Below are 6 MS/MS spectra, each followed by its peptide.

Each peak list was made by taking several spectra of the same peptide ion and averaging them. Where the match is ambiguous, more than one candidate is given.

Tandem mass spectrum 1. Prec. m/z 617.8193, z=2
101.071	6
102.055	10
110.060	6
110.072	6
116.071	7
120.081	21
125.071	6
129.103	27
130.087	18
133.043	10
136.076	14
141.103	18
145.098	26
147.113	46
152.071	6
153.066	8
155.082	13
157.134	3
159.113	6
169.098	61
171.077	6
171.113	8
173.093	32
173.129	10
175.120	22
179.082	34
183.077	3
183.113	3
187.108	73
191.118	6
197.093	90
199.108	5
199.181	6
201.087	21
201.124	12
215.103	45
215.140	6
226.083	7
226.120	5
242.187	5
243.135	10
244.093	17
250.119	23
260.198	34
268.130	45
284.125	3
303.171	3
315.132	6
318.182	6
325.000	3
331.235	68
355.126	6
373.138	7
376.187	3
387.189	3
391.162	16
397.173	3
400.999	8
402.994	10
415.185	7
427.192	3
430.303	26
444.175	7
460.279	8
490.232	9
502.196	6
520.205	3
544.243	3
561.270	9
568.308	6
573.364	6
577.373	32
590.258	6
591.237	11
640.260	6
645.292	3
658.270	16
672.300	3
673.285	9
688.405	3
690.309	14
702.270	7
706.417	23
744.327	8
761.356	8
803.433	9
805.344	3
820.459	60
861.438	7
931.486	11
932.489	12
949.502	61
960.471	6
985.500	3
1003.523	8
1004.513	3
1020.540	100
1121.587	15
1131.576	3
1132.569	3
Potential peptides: {"[Acetyl]-ATAENEFVALK": "99%"}
Theoretical neutral mass: 1233.6241 Da
Marked peaks:
  1020.540 y9
  197.093 b2-H2O
  187.108 a2
  331.235 y3
  949.502 y8
  820.459 y7
  147.113 y1
  268.130 b3-H2O
  215.103 b2
  260.198 y2
  577.373 y5
  173.093 int(TA)
  129.103 y1-H2O
  145.098 int(TA-CO)
  430.303 y4
  706.417 y6
  201.087 int(AE)
  120.081 Imm-F
  130.087 y1-NH3
  244.093 int(EN)
  658.270 b6
  391.162 int(NEF)
  1121.587 y10
  155.082 int(TA-H2O)
  932.489 y8-H2O+i
  931.486 y8-H2O
  102.055 Imm-E
  490.232 int(NEFV)
  803.433 y7-NH3
  171.113 int(VA)
  415.185 b4
  373.138 int(ENE)
  444.175 int(AENE)
  226.083 int(EN-H2O)
  318.182 int(FVA)
  315.132 int(AEN)
  355.126 int(ENE-H2O)
  640.260 b6-H2O
  242.187 y2-H2O
  688.405 y6-H2O
  397.173 b4-H2O
  520.205 int(ENEF)
  376.187 int(EFV)
  387.189 a4
  183.077 int(AE-H2O)
  805.344 b7

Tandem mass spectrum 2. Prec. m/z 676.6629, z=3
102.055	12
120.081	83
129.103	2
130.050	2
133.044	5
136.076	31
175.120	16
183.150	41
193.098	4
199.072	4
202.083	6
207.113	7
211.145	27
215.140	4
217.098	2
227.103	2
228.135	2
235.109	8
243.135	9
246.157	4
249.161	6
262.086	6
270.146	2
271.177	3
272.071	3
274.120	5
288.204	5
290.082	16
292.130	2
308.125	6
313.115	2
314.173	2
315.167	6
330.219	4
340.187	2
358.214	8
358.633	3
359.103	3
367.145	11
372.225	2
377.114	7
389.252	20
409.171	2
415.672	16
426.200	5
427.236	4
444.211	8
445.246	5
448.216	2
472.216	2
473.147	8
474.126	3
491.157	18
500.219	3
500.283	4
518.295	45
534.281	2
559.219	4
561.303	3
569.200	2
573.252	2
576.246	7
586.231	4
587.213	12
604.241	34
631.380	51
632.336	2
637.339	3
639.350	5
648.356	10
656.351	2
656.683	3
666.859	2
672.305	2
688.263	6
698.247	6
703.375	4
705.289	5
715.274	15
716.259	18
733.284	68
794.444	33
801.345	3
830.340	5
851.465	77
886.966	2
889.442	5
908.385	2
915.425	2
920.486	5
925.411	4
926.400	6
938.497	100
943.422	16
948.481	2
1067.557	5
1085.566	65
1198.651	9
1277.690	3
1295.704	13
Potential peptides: {"C[Carbamidomethyl]ESNLEPLFSGYIETLR": "99%"}
Theoretical neutral mass: 2026.9670 Da | Protein: Keratin, type II cuticular Hb5 (KRT85, P78386) | Taxon: Homo sapiens
Marked peaks:
  938.497 y8
  120.081 Imm-F
  851.465 y7
  733.284 b6
  1085.566 y9
  631.380 y5
  518.295 y4
  183.150 int(PL-CO)
  604.241 b5
  794.444 y6
  136.076 Imm-Y
  211.145 int(PL)
  389.252 y3
  491.157 b4
  716.259 b6-NH3
  290.082 b2
  943.422 b8
  175.120 y1
  715.274 b6-H2O
  1295.704 y11
  102.055 Imm-E
  587.213 b5-NH3
  648.356 y11^2
  1198.651 y10
  243.135 int(LE)
  358.214 int(PLF)
  473.147 b4-H2O
  235.109 int(FS)
  444.211 int(ESNL)
  377.114 b3
  576.246 a5
  207.113 int(FS-CO)
  262.086 a2
  926.400 b8-NH3
  308.125 int(SGY)
  202.083 int(SN)
  315.167 int(SNL)
  288.204 y2
  274.120 int(FSG-H2O)
  830.340 b7
  705.289 a6
  1067.557 y9-H2O
  133.044 a1
  639.350 y11-H2O^2
  920.486 y8-H2O
  445.246 int(PLFS)
  586.231 b5-H2O
  925.411 b8-H2O
  215.140 int(TL)
  500.283 y4-H2O
  474.126 b4-NH3
  272.071 b2-H2O
  359.103 b3-H2O
  1277.690 y11-H2O
  271.177 y2-NH3
  217.098 int(FS-H2O)
  372.225 y3-NH3
  227.103 int(EP)
  228.135 int(NL)
  915.425 a8
  292.130 int(FSG)
  534.281 y9-H2O^2
  340.187 int(LEP)

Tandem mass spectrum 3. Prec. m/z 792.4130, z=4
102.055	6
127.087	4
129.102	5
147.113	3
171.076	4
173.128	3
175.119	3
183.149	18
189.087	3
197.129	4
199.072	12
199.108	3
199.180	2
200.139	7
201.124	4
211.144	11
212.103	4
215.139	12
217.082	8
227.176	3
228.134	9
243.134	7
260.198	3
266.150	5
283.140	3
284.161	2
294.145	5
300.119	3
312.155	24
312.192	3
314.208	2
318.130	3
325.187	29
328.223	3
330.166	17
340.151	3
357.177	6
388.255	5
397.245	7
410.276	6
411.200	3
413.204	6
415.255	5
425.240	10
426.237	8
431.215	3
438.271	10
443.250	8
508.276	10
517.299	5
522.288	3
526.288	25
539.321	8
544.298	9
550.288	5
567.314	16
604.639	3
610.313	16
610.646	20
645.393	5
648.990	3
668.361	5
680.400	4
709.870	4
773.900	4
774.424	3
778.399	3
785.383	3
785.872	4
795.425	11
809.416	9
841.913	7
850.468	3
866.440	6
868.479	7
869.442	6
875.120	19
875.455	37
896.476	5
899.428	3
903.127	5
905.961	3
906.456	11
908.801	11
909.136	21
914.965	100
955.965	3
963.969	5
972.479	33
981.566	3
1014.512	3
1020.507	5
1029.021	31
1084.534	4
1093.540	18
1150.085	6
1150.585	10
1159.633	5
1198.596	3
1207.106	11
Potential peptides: {"ESLLTPLNLEIDPNAQC[Carbamidomethyl]VKQEEKEQIK": "99%"}
Theoretical neutral mass: 3165.6227 Da
Marked peaks:
  914.965 y15^2
  875.455 y22^3+i
  972.479 y16^2
  1029.021 y17^2
  325.187 int(PLN)
  526.288 b5-H2O
  312.155 b3-H2O
  909.136 y23^3+i
  610.646 y15^3+i
  875.120 y22^3
  1093.540 y18^2
  183.149 int(PL-CO)
  330.166 b3
  567.314 int(PLNLE)
  610.313 y15^3
  215.139 int(LT)
  199.072 b2-H2O
  908.801 y23^3
  1207.106 y20^2
  906.456 y15-NH3^2
  211.144 int(PL)
  425.240 b4-H2O
  438.271 int(PLNL)
  1150.585 y19^2+i
  544.298 b5
  228.134 int(LN)
  809.416 y13^2
  443.250 b4
  426.237 int(TPLN)
  217.082 b2
  243.134 int(LE)
  868.479 b8
  200.139 int(LN-CO)
  1150.085 y19^2
  866.440 y14^2
  357.177 int(NLE)
  102.055 a1
  129.102 y1-H2O
  517.299 y4
  645.393 y5
  1020.507 y17-NH3^2
  963.969 y16-NH3^2
  388.255 y3
  415.255 a4
  1159.633 y9
  1084.534 y18-H2O^2
  197.129 int(LT-H2O)
  201.124 int(SL)
  709.870 y11^2
  680.400 int(PLNLEI)
  773.900 y12^2
  212.103 int(PN)
  147.113 y1
  227.176 int(LL)
  189.087 a2
  411.200 int(PNAQ)
  312.192 int(LTP)
  173.128 int(SL-CO)
  283.140 int(PNA)
  328.223 int(LLT)
  199.108 int(TP)
  1198.596 y20-NH3^2
  981.566 b9
  850.468 b8-H2O
  260.198 y2
  905.961 y15-H2O^2
  1014.512 y8-NH3
  314.208 int(SLL)
  199.180 int(LL-CO)

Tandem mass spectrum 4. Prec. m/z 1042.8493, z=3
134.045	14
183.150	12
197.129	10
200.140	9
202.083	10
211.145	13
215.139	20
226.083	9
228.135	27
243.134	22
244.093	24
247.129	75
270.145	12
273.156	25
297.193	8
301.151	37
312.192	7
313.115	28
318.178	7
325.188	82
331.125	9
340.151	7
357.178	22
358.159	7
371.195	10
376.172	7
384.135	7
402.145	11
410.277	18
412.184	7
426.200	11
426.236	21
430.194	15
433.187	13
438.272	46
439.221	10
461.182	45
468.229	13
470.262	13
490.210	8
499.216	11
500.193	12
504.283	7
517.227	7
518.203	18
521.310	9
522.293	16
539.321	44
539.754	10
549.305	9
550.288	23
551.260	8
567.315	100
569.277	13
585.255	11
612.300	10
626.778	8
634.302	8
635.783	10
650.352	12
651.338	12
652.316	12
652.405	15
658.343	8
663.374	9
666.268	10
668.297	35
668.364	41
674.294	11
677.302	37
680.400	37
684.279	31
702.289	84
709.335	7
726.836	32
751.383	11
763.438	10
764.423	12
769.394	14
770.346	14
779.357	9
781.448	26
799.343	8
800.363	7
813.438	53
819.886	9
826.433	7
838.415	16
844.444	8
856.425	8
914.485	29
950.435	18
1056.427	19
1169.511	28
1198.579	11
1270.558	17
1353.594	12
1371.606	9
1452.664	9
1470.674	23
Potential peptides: {"SGGVC[Carbamidomethyl]GPSPPC[Carbamidomethyl]ITTVSVNESLLTPLNLEID": "99%"}
Theoretical neutral mass: 3125.5261 Da
Marked peaks:
  567.315 int(PLNLE)
  702.289 b8
  325.188 int(PLN)
  247.129 y2
  813.438 y7
  438.272 int(PLNL)
  461.182 b5
  301.151 b4
  680.400 int(PLNLEI)
  684.279 b8-H2O
  914.485 y8
  1169.511 b12
  313.115 int(NES-H2O)
  273.156 a4
  1470.674 b15
  357.178 int(NLE)
  426.236 int(TPLN)
  1056.427 b11
  518.203 b6
  1270.558 b13
  430.194 int(SVNE)
  134.045 y1
  468.229 int(PPC[Carbamidomethyl]I)
  470.262 int(LNLE)
  569.277 int(PPC[Carbamidomethyl]IT)
  433.187 a5
  1353.594 b14-H2O
  652.316 int(PSPPC[Carbamidomethyl]I)
  500.193 b6-H2O
  402.145 int(C[Carbamidomethyl]GPS)
  674.294 a8
  202.083 b3
  1371.606 b14
  331.125 int(NES)
  1452.664 b15-H2O
  490.210 a6
  799.343 b9
  312.192 int(LTP)
  376.172 y3
  358.159 y3-H2O

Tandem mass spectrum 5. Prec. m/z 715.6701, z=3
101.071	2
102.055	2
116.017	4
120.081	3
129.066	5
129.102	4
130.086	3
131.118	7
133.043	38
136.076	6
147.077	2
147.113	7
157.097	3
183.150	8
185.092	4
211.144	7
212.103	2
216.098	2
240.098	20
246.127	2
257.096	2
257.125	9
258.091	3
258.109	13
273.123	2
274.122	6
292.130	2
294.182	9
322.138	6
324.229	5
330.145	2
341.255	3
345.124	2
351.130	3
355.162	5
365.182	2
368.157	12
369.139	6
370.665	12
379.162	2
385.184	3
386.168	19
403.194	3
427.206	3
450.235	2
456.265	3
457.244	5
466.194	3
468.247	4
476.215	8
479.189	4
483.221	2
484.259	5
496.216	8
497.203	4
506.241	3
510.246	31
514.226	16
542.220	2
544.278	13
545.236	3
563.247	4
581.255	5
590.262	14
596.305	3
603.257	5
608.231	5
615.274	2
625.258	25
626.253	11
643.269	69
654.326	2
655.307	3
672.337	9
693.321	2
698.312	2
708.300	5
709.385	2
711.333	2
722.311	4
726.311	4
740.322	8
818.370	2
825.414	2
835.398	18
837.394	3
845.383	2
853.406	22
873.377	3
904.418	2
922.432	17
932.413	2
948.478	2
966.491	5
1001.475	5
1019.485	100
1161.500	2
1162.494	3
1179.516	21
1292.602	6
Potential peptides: {"[Acetyl]-SQQQEPLLC[Carbamidomethyl]PSYQSYFK": "99%"}
Theoretical neutral mass: 2143.9885 Da
Marked peaks:
  1019.485 y8
  643.269 b5
  133.043 Imm-C(cam)
  510.246 y8^2
  625.258 b5-H2O
  853.406 b7
  1179.516 y9
  240.098 b2-H2O
  386.168 b3
  835.398 y6
  922.432 y7
  514.226 b4
  590.262 y9^2
  544.278 y4
  258.109 b2
  368.157 b3-H2O
  626.253 b5-H2O+i
  257.125 int(QQ)
  672.337 y5
  294.182 y2
  183.150 int(PL-CO)
  496.216 b4-H2O
  476.215 int(PSYQ)
  740.322 b6
  211.144 int(PL)
  147.113 y1
  369.139 b3-NH3
  274.122 int(LC[Carbamidomethyl])
  1292.602 y10
  136.076 Imm-Y
  355.162 int(QEP)
  324.229 int(PLL)
  484.259 int(PLLC[Carbamidomethyl])
  457.244 y3
  581.255 y9-H2O^2
  966.491 b8
  1001.475 y8-H2O
  497.203 b4-NH3
  185.092 int(PS)
  726.311 int(PSYQSY)
  129.102 y1-H2O
  563.247 int(PSYQS)
  722.311 b6-H2O
  468.247 int(QEPL)
  120.081 Imm-F
  157.097 int(PS-CO)
  1162.494 y9-NH3
  385.184 int(QQQ)
  466.194 int(SYQS)
  258.091 int(C[Carbamidomethyl]P)
  655.307 y5-NH3
  130.086 y1-NH3
  379.162 int(SYQ)
  292.130 int(YQ)
  615.274 a5
  825.414 a7
  904.418 y7-H2O
  102.055 a1
  246.127 int(LC[Carbamidomethyl]-CO)
  345.124 int(C[Carbamidomethyl]PS)
  818.370 y6-NH3
  542.220 int(YQSY)
  216.098 int(QS)
  948.478 b8-H2O
  1161.500 y9-H2O
  483.221 int(QQEP)
  654.326 y5-H2O
  101.071 Imm-Q

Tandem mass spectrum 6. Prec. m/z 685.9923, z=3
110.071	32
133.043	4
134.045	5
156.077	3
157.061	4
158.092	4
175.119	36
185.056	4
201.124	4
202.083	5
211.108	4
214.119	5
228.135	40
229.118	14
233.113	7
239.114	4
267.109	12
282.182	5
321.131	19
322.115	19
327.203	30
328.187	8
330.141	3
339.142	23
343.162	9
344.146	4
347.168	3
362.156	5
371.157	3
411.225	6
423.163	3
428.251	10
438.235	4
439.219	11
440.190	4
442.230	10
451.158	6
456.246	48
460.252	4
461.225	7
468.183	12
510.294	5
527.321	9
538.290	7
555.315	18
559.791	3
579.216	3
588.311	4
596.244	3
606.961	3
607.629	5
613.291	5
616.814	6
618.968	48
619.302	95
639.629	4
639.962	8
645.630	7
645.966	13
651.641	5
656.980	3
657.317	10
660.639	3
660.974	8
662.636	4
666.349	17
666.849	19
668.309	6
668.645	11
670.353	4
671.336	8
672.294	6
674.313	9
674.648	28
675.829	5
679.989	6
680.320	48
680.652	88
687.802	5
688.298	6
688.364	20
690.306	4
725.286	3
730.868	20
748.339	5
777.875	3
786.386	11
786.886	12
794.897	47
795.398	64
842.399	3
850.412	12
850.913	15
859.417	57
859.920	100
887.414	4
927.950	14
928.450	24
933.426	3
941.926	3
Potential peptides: {"SNHEQEVNTLRC[Carbamidomethyl]QLGDR": "99%"}
Theoretical neutral mass: 2054.9552 Da | Protein: Keratin, type I cuticular Ha1 (KRT31, Q15323) | Taxon: Homo sapiens
Marked peaks:
  859.920 y14^2+i
  619.302 y15^3+i
  680.652 prec-NH3^3+i
  795.398 y13^2+i
  859.417 y14^2
  618.968 y15^3
  680.320 prec-NH3^3
  794.897 y13^2
  175.119 y1
  110.071 Imm-H
  928.450 y15^2+i
  339.142 b3
  730.868 y12^2
  322.115 b3-NH3
  666.849 y11^2+i
  321.131 b3-H2O
  666.349 y11^2
  850.913 y14-NH3^2
  927.950 y15^2
  850.412 y14-H2O^2
  786.886 y13-NH3^2+i
  468.183 b4
  786.386 y13-NH3^2
  428.251 int(VNTL)
  343.162 int(EVN)
  451.158 b4-NH3
  679.989 prec-H2O^3
  616.814 y10^2
  202.083 b2
  748.339 y6
  887.414 y7-NH3
  440.190 a4
  460.252 y4
  185.056 b2-NH3
  588.311 y5
  158.092 y1-NH3
  133.043 Imm-C(cam)
  725.286 b6
  579.216 b5-NH3
  656.980 y16^3
  596.244 b5
  330.141 y3-NH3
  559.791 y9^2
  347.168 y3

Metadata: Organism: Homo sapiens. Fragmentation was done with HCD.